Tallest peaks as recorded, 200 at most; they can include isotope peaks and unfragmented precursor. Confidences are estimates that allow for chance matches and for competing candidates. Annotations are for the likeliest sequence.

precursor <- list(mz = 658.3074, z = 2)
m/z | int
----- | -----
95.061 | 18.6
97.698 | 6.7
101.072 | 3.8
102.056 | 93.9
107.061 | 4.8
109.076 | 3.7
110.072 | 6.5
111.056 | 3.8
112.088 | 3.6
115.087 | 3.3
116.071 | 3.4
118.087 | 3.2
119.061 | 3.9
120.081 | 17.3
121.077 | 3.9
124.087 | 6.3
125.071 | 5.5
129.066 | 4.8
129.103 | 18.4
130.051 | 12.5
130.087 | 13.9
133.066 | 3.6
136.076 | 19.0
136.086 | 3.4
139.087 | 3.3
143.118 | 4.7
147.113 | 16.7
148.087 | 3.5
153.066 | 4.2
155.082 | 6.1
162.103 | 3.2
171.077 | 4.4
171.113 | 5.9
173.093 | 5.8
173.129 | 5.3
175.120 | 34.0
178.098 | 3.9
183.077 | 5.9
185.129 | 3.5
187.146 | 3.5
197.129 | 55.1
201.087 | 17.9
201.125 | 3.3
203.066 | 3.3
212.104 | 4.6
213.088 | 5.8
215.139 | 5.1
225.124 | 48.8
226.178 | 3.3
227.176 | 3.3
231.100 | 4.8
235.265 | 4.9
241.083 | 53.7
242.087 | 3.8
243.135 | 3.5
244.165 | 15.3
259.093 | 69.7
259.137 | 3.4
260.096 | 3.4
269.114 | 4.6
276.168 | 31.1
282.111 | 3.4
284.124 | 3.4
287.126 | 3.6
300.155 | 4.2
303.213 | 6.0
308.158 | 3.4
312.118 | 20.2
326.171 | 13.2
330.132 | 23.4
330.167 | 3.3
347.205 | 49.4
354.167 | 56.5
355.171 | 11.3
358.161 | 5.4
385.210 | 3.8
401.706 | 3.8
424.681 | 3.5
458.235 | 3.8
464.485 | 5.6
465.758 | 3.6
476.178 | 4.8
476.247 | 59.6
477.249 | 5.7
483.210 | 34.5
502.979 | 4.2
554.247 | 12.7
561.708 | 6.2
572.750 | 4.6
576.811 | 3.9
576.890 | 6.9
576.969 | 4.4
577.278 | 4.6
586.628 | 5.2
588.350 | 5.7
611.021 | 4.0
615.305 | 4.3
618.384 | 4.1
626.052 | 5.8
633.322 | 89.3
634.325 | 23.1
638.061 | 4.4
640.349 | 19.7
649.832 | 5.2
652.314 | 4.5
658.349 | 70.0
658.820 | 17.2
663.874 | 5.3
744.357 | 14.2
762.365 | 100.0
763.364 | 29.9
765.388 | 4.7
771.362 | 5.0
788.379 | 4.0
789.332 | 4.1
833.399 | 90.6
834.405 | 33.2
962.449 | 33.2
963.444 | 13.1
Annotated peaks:
m/z 175.12: y1 +R
m/z 276.17: y2 +T
m/z 633.32: y5 +DEL
m/z 762.37: y6 +E
m/z 833.40: y7 +A
m/z 962.45: y8 +E
m/z 241.08: b2 +[Gln->pyro-Glu]-QE
m/z 354.17: b3 +L
m/z 483.21: b4 +E
m/z 554.25: b5 +A
m/z 259.14: y2-NH3
m/z 308.16: y5-H2O^2
m/z 744.36: y6-H2O
m/z 213.09: a2
m/z 326.17: a3
m/z 312.12: EAE-H2O internal
m/z 330.13: EAE internal
m/z 358.16: DEL internal
m/z 101.07: Imm-Q
m/z 102.06: Imm-E
m/z 112.09: Imm-R-NH3
m/z 242.09: b2 M+1
m/z 355.17: b3 M+1
m/z 634.33: y5 M+1
m/z 763.36: y6 M+1
m/z 834.41: y7 M+1
Ranking:
- [Gln->pyro-Glu]-QELEAEDELTR	0.50
- [Gln->pyro-Glu]-QELAEEDELTR	0.25
Observed mass: 1314.600 Da

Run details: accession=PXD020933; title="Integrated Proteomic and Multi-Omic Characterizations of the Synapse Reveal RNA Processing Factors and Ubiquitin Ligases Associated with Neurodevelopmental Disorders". Species in the dataset: Homo sapiens and Mus musculus. Sample conditions: material: cortex; genotype: wild type; treatment: immunoprecipitation with anti-CUL3; time: adult; extract: immunoprecipitate. Digestion enzyme: trypsin. Mass spectrometer Q Exactive, fragmentation HCD.